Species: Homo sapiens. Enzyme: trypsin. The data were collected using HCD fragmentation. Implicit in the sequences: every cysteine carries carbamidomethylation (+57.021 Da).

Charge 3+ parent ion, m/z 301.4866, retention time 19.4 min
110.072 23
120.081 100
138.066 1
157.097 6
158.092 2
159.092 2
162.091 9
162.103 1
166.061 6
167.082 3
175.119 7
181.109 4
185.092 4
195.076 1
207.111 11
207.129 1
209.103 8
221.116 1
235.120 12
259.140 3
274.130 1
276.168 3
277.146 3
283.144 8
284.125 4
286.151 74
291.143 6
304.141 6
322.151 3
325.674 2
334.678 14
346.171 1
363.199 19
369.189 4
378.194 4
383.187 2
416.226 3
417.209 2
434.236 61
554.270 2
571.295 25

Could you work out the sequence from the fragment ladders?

In neutral form, the 3+ precursor at m/z 301.4866 has a mass of 901.438 Da.

With water plus a proton (19.018) as the starting point, the y ladder from the C-terminus reads:
y1 175.119: +156.101 = R
y2 276.168: +101.049 = T
y3 363.199: +87.031 = S
y4 434.236: +71.037 = A
y5 571.295: +137.059 = H
Subtract the last y ion from the whole peptide (MH+): 331.15 = residues left unassigned

Result: <331.15>HASTR, incomplete where a mass is shown.

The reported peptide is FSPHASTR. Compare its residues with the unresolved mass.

The gap of 331.15 is FSP, calculated 331.153.
The peptide's calculated mass is 901.441 Da.

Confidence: high
Peak annotations:
| m/z | ion |
|---|---|
| 120.081 | Imm-F |
| 286.151 | y5++ |
| 434.236 | y4 |
| 571.295 | y5 |
| 110.072 | Imm-H |
| 363.199 | y3 |
| 334.678 | y6++ |
| 235.120 | PH internal |
| 207.111 | a2 |
| 209.103 | HA internal |
| 175.119 | y1 |
| 157.097 | SP-CO internal |
| 304.141 | SPH-H2O internal |
| 378.194 | y7++ |
| 369.189 | y7-H2O++ |
| 181.109 | HA-CO internal |
| 185.092 | SP internal |
| 259.140 | y2-NH3 |
| 416.226 | y4-H2O |
| 276.168 | y2 |
| 277.146 | y5-H2O++ |
| 167.082 | SP-H2O internal |
| 322.151 | SPH internal |
| 325.674 | y6-H2O++ |
| 158.092 | y1-NH3 |
| 554.270 | y5-NH3 |
| 417.209 | y4-NH3 |
| 346.171 | y3-NH3 |